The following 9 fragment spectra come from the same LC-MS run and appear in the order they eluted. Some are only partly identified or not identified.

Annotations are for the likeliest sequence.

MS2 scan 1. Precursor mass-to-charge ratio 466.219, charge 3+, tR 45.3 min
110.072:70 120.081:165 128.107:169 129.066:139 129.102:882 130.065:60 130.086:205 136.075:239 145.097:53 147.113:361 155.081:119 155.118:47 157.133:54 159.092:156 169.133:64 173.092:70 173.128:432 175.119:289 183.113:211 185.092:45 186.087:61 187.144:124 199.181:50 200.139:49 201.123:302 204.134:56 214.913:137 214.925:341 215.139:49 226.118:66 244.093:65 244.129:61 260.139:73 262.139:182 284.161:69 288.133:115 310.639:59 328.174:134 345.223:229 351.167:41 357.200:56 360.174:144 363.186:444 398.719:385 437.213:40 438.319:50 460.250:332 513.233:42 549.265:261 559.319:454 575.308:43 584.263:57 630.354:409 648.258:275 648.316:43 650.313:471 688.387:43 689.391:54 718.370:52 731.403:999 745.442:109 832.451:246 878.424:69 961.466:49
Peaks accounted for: y1+ at 147.113, y2+ at 262.139, y3+ at 363.186, y4+ at 549.265, y5+ at 650.313, y7+ at 878.424, y8++ at 513.233, b2+ at 129.066, b3+ at 244.093, y1-H2O+ at 129.102, y1-NH3+ at 130.086, y2-H2O+ at 244.129, y3-H2O++ at 173.092, y8-CH4SO+ at 961.466, b6-CH4SO+ at 584.263, imm. W at 159.092
Suggested sequence: AGDKM[Oxidation]EVTWTDK
Reliability: very strong, 99%
Elemental formula: C59H93N15O22S
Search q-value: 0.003

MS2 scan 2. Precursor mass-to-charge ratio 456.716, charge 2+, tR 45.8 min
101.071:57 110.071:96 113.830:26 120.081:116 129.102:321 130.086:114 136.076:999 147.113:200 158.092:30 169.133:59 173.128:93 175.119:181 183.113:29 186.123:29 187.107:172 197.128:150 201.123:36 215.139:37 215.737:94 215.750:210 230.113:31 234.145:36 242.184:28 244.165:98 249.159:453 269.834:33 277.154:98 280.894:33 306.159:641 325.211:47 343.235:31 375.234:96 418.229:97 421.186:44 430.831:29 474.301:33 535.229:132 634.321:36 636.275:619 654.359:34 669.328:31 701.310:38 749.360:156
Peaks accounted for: y1+ at 175.119, y2+ at 306.159, y3+ at 421.186, y4+ at 535.229, y5+ at 636.275, y6+ at 749.360, b2+ at 277.154, y1-NH3+ at 158.092, a2+ at 249.159, int. LT-H2O at 197.128, int. LT at 215.139, imm. Y at 136.076
Suggested sequence: YLTNDMR
Reliability: strong, 95%
Elemental formula: C38H61N11O13S
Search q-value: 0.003

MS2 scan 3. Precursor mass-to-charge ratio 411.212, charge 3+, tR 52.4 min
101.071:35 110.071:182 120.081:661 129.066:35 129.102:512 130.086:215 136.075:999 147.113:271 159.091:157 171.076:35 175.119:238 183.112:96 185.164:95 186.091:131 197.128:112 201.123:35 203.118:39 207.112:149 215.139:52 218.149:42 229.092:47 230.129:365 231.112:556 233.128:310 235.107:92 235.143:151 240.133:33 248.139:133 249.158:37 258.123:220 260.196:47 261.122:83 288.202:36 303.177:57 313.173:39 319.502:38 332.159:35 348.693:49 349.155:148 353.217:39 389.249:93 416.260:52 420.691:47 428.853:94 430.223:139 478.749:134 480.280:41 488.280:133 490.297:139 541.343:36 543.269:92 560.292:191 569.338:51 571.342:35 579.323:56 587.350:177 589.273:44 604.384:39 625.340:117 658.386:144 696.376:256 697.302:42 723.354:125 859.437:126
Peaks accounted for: y1+ at 147.113, y2+ at 260.196, y4+ at 488.280, y5+ at 625.340, y5++ at 313.173, y6+ at 696.376, y6++ at 348.693, y7+ at 859.437, y7++ at 430.223, y8++ at 478.749, y8+++ at 319.502, y1-H2O+ at 129.102, y1-NH3+ at 130.086, b2-H2O+ at 258.123, b5-H2O+ at 589.273, b7-H2O++ at 420.691, a1+ at 101.071, a2+ at 248.139, int. YA-CO at 207.112, int. NN at 229.092, int. PY-CO at 233.128, int. YA at 235.107, int. PY at 261.122, int. PYA at 332.159, int. PYAHNN at 697.302, imm. H at 110.071, imm. F at 120.081, imm. Y at 136.075
Suggested sequence: QFPYAHNNLK
Reliability: very strong, 99%
Elemental formula: C57H82N16O15
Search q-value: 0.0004

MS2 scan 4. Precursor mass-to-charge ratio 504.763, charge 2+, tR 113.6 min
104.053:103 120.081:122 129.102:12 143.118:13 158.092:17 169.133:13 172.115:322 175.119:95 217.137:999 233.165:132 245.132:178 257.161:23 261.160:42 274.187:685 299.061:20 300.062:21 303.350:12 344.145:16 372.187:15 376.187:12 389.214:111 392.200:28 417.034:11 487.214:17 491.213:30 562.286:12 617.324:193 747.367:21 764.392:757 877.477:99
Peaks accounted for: y1+ at 175.119, y2+ at 274.187, y3+ at 389.214, y5+ at 617.324, y6+ at 764.392, y7+ at 877.477, b2+ at 245.132, b3+ at 392.200, y1-NH3+ at 158.092, y2-NH3+ at 257.161, y3-NH3+ at 372.187, y4-NH3+ at 487.214, y6-NH3+ at 747.367, a2+ at 217.137, int. IF-CO at 233.165, int. IF at 261.160, int. IDD at 344.145, int. FID at 376.187, int. FIDD at 491.213, imm. M at 104.053, imm. F at 120.081
Suggested sequence: MIFIDDVR
Reliability: very strong, 99%
Elemental formula: C45H73N11O13S
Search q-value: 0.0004

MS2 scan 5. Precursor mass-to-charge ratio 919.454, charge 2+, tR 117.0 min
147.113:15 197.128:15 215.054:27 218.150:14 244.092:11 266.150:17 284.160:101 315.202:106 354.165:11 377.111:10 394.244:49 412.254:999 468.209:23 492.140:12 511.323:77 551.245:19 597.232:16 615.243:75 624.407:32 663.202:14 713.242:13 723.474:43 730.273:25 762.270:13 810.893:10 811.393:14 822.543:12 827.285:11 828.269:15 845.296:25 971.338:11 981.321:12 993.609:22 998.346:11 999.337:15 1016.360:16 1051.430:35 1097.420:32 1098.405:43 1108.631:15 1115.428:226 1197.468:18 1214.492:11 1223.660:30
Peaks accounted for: y1+ at 147.113, y2+ at 218.150, y3+ at 315.202, y4+ at 412.254, y5+ at 511.323, y6+ at 624.407, y7+ at 723.474, b10+ at 1115.428, b11+ at 1214.492, y4-H2O+ at 394.244, b10-CH4SO+ at 1051.430, b10-H2O+ at 1097.420, b10-NH3+ at 1098.405, b11-NH3+ at 1197.468, a2+ at 197.128, int. PPA at 266.150, int. DNM[Oxidation] at 377.111, int. DNM[Oxidation]D at 492.140
Suggested sequence: [Gln->pyro-Glu]-QLDNM[Oxidation]DDGNIVIVPPAK
Reliability: weak, 40%
Competing matches: [Gln->pyro-Glu]-QLDNM[Oxidation]DDGNVIIVPPAK (very weak, 30%)

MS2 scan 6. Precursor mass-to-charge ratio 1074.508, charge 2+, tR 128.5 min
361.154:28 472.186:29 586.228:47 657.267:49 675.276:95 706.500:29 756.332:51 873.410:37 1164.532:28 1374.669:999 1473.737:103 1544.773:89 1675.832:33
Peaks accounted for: y7+ at 873.410, y9+ at 1164.532, y11+ at 1374.669, y12+ at 1473.737, y13+ at 1544.773, b7+ at 675.276, b6-H2O+ at 586.228, b7-H2O+ at 657.267, b8-H2O+ at 756.332, int. GTMA at 361.154
Suggested sequence: DAQGTMAVPIYQSTAYEFR
Reliability: strong, 90%
Elemental formula: C95H142N24O31S
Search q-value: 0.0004

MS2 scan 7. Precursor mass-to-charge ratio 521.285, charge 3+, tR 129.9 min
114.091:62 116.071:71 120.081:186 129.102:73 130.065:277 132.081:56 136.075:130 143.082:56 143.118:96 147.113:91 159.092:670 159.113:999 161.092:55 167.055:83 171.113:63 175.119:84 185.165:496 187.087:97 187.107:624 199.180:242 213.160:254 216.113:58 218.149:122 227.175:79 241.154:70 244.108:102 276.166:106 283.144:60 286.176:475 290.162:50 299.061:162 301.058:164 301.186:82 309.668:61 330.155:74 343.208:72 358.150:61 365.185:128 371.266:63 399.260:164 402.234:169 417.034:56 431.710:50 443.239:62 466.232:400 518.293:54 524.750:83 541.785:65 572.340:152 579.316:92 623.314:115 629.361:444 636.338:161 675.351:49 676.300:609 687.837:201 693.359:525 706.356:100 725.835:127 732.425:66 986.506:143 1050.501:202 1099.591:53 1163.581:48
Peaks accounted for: y1+ at 147.113, y2+ at 218.149, y3+ at 365.185, y4+ at 466.232, y5+ at 579.316, y5++ at 290.162, y6+ at 636.338, y7+ at 693.359, y11+ at 1050.501, y12+ at 1163.581, b2+ at 187.107, b3+ at 286.176, b4+ at 399.260, y1-H2O+ at 129.102, y3-CH4SO+ at 301.186, y4-CH4SO+ at 402.234, y6-CH4SO+ at 572.340, y6-H2O++ at 309.668, y7-CH4SO+ at 629.361, y7-H2O+ at 675.351, y8-NH3++ at 431.710, y11-CH4SO+ at 986.506, y12-CH4SO+ at 1099.591, a2+ at 159.113, a4+ at 371.266, int. IG-CO at 143.118, int. IG at 171.113, int. VI-CO at 185.165, int. II-CO at 199.180, int. VI at 213.160, int. GW-CO at 216.113, int. II at 227.175, int. GW at 244.108, int. GGGW at 358.150, imm. W at 159.092
Suggested sequence: SVVIIGGGWGGLTM[Oxidation]AK
Reliability: very strong, 99%
Elemental formula: C70H116N18O20S
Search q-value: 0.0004

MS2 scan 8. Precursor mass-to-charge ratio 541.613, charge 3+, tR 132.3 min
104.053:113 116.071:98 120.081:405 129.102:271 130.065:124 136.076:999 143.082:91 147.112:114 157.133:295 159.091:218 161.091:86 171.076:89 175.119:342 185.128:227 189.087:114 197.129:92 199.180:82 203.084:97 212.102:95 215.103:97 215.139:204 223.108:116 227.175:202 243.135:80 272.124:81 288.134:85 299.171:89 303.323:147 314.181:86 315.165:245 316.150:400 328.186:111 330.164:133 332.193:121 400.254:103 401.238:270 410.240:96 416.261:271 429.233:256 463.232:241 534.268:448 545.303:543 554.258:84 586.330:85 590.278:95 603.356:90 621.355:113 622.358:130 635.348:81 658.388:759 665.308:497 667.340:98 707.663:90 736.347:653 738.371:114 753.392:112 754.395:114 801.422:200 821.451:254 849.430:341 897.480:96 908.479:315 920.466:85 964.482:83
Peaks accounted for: y1+ at 147.112, y3+ at 332.193, y4+ at 463.232, y5+ at 534.268, y6+ at 665.308, y7+ at 736.347, y8+ at 849.430, y9+ at 920.466, b2+ at 189.087, b6+ at 590.278, y1-H2O+ at 129.102, y3-H2O+ at 314.181, y3-NH3+ at 315.165, b2-H2O+ at 171.076, b3-H2O+ at 272.124, a2+ at 161.091, int. NLA at 299.171, imm. M at 104.053
Suggested sequence: STTSVNLAIAMAMQGK
Reliability: very strong, 99%
Elemental formula: C67H119N19O23S2
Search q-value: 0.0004

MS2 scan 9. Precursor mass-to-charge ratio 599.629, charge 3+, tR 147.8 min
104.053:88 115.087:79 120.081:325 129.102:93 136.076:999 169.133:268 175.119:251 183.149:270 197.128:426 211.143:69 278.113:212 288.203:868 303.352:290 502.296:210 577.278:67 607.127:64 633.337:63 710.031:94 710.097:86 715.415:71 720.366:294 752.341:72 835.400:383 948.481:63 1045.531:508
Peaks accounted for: y1+ at 175.119, y2+ at 288.203, y4+ at 502.296, y5+ at 633.337, y6+ at 720.366, y7+ at 835.400, y8+ at 948.481, y9+ at 1045.531, b3+ at 278.113, b7+ at 752.341, int. PV-CO at 169.133, int. PI-CO at 183.149, int. PV at 197.128, int. PI at 211.143, imm. M at 104.053, imm. F at 120.081, imm. Y at 136.076
Suggested sequence: GGYFPVMPIDSMVDLR
Reliability: very strong, 99%
Elemental formula: C81H125N19O23S2
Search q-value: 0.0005

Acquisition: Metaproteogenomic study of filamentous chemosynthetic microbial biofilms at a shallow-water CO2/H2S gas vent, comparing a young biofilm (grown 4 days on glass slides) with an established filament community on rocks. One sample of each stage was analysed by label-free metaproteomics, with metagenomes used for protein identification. The sample: organism: microbial mat metagenome (Epsilon- and Gammaproteobacteria); material: filamentous microbial biofilm; setting: shallow-water marine gas vent, about 3 m depth; extract: total protein, Laemmli buffer and urea, in-gel trypsin digest; method: label-free nanoLC-MS/MS, C18, Q Exactive HF, data-dependent acquisition. Digestion enzyme: trypsin.